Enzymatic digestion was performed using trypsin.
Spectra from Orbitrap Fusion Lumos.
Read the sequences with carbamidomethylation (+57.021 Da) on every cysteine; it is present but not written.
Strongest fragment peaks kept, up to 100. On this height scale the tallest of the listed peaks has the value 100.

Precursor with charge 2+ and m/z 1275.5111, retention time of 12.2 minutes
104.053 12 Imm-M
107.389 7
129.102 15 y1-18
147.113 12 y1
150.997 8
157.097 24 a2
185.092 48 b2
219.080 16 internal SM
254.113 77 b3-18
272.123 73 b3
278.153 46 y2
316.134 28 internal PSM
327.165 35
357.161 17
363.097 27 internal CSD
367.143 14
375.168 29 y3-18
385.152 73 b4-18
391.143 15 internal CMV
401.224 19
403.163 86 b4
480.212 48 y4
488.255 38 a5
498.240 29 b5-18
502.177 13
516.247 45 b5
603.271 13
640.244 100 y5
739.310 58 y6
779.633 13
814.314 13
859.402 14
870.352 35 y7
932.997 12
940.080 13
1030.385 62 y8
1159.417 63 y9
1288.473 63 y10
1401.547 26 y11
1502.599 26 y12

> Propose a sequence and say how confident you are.
SPSMISNDSETLEECMVCSDMK (99%)

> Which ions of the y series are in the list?
y1, y2, y4, y5, y6, y7, y8, y9, y10, y11 and y12.